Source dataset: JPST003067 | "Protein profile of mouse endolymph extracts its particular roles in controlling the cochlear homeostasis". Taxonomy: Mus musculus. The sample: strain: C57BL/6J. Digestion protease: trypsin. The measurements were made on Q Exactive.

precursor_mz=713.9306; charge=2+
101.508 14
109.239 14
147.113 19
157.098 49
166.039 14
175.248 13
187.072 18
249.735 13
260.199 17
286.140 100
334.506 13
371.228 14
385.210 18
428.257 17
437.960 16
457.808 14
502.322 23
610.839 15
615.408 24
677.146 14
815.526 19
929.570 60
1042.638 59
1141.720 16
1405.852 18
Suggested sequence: VGEVLNSILLELK
Reliability: 99%
Chemical formula: C65H115N15O20; Monoisotopic mass: 1425.8443 Da; Precursor error: +1.7 ppm; Intensity explained: 62%; Cleavages seen: 9 of 12; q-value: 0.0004; Protein: Angiotensinogen (Agt, P11859); Position in protein: 412-424; Organism: Mus musculus; Order not fixed by the main ion series: V1-G2, S7-I8, L10-E11
Assignments: 286.140 [b3], 929.570 [y8], 157.098 [b2], 615.408 [y5], 502.322 [y4], 815.526 [y7], 147.113 [y1], 187.072 [GE internal], 385.210 [b4], 260.199 [y2], 1141.720 [y10], 371.228 [y3-H2O]